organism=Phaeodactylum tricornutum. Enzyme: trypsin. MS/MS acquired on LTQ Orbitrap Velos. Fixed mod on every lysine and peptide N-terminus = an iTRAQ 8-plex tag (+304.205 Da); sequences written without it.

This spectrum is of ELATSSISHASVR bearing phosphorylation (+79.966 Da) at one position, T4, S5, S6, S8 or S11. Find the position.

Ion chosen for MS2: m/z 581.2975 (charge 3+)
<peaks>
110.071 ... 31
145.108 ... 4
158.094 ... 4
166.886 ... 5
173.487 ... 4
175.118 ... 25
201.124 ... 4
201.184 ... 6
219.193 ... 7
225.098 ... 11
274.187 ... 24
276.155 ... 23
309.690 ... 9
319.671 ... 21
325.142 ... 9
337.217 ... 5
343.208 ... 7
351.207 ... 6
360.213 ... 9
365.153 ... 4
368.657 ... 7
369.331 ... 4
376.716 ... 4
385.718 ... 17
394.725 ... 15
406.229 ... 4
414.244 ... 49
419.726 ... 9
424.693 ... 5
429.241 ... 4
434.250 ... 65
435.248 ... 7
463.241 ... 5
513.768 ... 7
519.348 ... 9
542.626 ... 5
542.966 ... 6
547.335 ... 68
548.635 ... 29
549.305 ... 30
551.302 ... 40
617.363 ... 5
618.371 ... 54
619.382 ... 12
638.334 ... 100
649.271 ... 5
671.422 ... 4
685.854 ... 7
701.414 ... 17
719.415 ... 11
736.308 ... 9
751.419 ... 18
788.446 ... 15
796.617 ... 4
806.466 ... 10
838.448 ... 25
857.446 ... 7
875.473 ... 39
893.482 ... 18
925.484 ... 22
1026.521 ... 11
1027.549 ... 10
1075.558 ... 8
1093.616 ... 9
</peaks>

It sits on S11: ELATSSISHAS[Phospho]VR. Take y5++ at 325.142 and y5 at 649.271: this evidence fits S11 and not S8. y5++ at 325.142, y6 at 736.308 and b6 at 893.482 will fit S11 but will not fit S6. Take y5++ at 325.142, y6 at 736.308 and b6 at 893.482: this evidence fits S11 and not S5.

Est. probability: 0.99
Assigned peaks: y1 at 175.118 | y2 at 274.187 | y5 at 649.271 | y5++ at 325.142 | y6 at 736.308 | y6++ at 368.657 | b1 at 434.250 | b2 at 547.335 | b3 at 618.371 | b4 at 719.415 | b6 at 893.482 | y1-NH3 at 158.094 | y3-H3PO4 at 343.208 | y4-H3PO4 at 414.244 | y5-H3PO4 at 551.302 | y5-H3PO4++ at 276.155 | y6-H3PO4 at 638.334 | y6-H3PO4++ at 319.671 | y7-H3PO4 at 751.419 | y8-H3PO4 at 838.448 | y8-H3PO4++ at 419.726 | y9-H3PO4 at 925.484 | y9-H3PO4++ at 463.241 | y10-H3PO4 at 1026.521 | y10-H3PO4++ at 513.768 | b4-H2O at 701.414 | b5-H2O at 788.446 | b6-H2O at 875.473 | b11-H3PO4++ at 685.854 | a2 at 519.348 | p-H3PO4+++ at 548.635 | SI internal at 201.124 | SH internal at 225.098 | imm. H at 110.071